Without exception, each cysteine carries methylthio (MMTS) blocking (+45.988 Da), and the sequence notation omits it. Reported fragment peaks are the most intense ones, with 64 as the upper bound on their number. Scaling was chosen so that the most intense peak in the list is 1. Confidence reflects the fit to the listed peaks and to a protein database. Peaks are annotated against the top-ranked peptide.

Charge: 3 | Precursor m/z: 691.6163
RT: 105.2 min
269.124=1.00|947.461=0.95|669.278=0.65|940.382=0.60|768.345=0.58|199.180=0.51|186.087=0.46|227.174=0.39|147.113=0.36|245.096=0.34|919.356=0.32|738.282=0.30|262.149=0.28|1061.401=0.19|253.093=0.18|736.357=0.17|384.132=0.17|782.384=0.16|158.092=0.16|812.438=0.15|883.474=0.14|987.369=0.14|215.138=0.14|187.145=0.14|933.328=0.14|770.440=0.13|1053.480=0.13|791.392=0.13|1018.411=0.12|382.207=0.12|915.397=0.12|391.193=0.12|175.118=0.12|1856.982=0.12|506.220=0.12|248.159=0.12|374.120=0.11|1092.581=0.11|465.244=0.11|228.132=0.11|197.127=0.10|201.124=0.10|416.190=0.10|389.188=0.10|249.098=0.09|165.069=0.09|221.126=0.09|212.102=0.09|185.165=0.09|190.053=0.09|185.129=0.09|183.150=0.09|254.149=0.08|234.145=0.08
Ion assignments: 175.118: y1, 262.149: y2, 391.193: y3, 506.220: y4, 669.278: y5, 768.345: y6, 915.397: y7, 374.120: b3, 933.328: b7, 1061.401: b8, 158.092: y1-NH3
Rank 1: (pyro)-QCIM(ox)QHFQPM(ox)VYDESR - 0.99
Modified residues: cyclisation to pyroglutamate on the N-terminus, oxidation on M4 and oxidation on M10; Chemical formula: C87H129N23O28S4; Monoisotopic mass: 2071.8260 Da; Error: +0.5 ppm; Cleavages seen: 10 of 15; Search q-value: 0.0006; Species: Saccharomyces cerevisiae; Order taken from the database: Q1-I3, M4-F7

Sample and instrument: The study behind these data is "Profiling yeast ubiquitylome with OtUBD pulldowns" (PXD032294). This sample is of Saccharomyces cerevisiae origin. Recorded for this sample: material: whole cell lysate, affinity pulldown eluate; medium: YPD; time: mid-exponential phase. The sample was digested using trypsin. The mass spectrometer used for acquisition was Q Exactive.